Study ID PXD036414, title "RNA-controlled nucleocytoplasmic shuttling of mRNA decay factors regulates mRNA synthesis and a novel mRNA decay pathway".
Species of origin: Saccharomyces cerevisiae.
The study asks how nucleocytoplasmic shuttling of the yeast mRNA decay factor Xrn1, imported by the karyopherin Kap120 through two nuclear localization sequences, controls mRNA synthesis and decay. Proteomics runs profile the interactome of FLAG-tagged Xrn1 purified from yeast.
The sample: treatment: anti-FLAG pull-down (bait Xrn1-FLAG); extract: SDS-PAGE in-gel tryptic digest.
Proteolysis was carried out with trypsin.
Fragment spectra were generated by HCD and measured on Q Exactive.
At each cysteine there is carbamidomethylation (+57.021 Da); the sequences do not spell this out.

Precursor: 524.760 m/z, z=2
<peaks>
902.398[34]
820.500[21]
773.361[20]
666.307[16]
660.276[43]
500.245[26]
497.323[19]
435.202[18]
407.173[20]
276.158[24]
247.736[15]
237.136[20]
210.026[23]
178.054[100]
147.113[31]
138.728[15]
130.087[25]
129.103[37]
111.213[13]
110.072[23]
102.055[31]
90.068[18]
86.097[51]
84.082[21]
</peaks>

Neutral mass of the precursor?
It is 1047.505 Da, since (m/z − 1.00728) × 2 gives that value.

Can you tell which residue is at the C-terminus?
Lysine, i.e. K.

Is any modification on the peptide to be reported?
No.

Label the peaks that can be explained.
immonium K-NH3: 84.082
immonium L/I: 86.097
immonium E: 102.055
y_1-H2O+: 129.103
y_1-NH3+: 130.087
y_1+: 147.113
y_2+: 276.158
b_4+: 500.245
b_5+: 660.276
b_6+: 773.361
b_7+: 902.398

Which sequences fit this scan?
RVEDCIEK
Match confidence: confident, 98%